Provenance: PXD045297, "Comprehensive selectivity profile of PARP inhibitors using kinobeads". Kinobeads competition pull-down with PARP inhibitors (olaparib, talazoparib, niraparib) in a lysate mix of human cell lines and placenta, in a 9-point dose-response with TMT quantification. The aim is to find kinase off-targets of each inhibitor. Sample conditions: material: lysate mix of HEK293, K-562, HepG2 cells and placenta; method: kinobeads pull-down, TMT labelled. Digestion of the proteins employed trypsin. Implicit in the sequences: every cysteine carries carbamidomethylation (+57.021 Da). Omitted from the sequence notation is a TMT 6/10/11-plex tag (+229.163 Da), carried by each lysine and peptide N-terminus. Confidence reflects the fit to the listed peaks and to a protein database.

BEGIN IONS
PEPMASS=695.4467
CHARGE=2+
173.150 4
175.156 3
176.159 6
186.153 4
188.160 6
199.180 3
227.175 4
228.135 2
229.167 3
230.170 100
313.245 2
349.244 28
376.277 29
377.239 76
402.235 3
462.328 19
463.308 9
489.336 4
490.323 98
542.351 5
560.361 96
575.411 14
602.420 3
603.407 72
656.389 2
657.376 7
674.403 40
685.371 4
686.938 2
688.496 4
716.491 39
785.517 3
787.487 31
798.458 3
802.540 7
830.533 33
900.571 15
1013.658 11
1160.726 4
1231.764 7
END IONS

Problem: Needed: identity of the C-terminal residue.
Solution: K, that is, lysine.

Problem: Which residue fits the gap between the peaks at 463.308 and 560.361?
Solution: The gap amounts to 97.053; the matching residue is proline (P) at residue mass 97.053.

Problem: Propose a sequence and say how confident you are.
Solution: FLILNPSK (prob. 0.99)

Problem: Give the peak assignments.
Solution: {"230.170": "cleaved tag", "490.323": "b2", "560.361": "y3", "377.239": "b1", "603.407": "b3", "674.403": "y4", "716.491": "b4", "830.533": "b5", "787.487": "y5", "376.277": "y1", "349.244": "a1", "462.328": "a2", "900.571": "y6", "575.411": "a3", "1013.658": "y7", "463.308": "y2", "657.376": "y4-NH3", "802.540": "a5", "542.351": "y3-H2O", "227.175": "int. LI", "688.496": "a4", "199.180": "int. LI-CO", "686.938": "precursor-NH3++", "228.135": "int. LN", "656.389": "y4-H2O"}

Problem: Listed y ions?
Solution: y1, y2, y3, y4, y5, y6 and y7.